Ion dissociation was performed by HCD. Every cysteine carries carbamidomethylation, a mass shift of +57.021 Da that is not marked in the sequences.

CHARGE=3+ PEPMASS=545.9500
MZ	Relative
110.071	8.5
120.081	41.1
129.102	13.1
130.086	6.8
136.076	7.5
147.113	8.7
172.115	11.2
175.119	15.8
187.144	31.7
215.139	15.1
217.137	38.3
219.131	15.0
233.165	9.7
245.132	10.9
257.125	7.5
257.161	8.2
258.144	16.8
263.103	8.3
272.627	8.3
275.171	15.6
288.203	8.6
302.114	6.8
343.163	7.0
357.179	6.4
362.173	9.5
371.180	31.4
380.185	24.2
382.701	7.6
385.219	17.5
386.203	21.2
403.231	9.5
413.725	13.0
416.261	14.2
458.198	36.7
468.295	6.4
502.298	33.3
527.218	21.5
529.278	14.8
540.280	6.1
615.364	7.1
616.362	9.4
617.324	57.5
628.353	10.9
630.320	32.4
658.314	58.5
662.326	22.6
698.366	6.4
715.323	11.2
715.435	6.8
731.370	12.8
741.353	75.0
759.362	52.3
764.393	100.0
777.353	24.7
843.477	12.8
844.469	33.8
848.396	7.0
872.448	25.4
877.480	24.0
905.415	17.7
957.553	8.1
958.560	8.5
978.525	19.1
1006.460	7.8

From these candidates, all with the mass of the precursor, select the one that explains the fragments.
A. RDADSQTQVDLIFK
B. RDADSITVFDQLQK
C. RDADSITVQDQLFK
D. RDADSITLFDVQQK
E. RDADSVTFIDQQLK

Option D. Ion matches (b and y): 2 for A, 8 for B, 7 for C, 14 for D and 2 for E.

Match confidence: 0.99
Peak labels:
147.113 → y1
275.171 → y2
403.231 → y3
502.298 → y4
617.324 → y5
764.393 → y6
382.701 → y6²⁺
877.480 → y7
978.525 → y8
458.198 → b4
658.314 → b6
759.362 → b7
380.185 → b7²⁺
872.448 → b8
129.102 → y1-H2O
130.086 → y1-NH3
257.161 → y2-H2O
258.144 → y2-NH3
385.219 → y3-H2O
386.203 → y3-NH3
731.370 → y13-H2O²⁺
527.218 → b5-H2O
741.353 → b7-H2O
371.180 → b7-H2O²⁺
630.320 → a6
187.144 → internal-IT-CO
215.139 → internal-IT
257.125 → internal-QQ
263.103 → internal-FD
343.163 → internal-DVQ
362.173 → internal-FDV
120.081 → immonium F